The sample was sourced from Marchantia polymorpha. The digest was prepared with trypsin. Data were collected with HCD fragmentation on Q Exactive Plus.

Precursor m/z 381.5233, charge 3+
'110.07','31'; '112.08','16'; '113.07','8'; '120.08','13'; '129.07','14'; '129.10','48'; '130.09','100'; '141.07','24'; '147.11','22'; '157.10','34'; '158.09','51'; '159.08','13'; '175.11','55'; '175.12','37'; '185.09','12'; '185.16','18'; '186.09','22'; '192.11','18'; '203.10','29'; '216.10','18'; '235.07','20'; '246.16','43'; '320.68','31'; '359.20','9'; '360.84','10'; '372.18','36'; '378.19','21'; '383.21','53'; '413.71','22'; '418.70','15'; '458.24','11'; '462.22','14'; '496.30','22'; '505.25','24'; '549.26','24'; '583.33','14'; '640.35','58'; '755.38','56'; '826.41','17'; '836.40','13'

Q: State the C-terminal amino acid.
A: Arginine, R.

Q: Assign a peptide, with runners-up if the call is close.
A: TTNADGSIHAR
Estimated confidence: 0.99

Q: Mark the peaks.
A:
640.35: y6
755.38: y7
175.11: a2
383.21: y3
158.09: y1-NH3
246.16: y2
175.12: y1
110.07: imm(H)
320.68: y6²⁺
203.10: b2
186.09: NA internal
413.71: y8²⁺
496.30: y4
378.19: y7²⁺
192.11: y3²⁺
216.10: TN internal
826.41: y8
462.22: y9-NH3²⁺
583.33: y5
185.09: b2-H2O

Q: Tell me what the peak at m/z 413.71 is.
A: m/z 413.71 = y8²⁺; the last 8 residues (ADGSIHAR), charge 2+.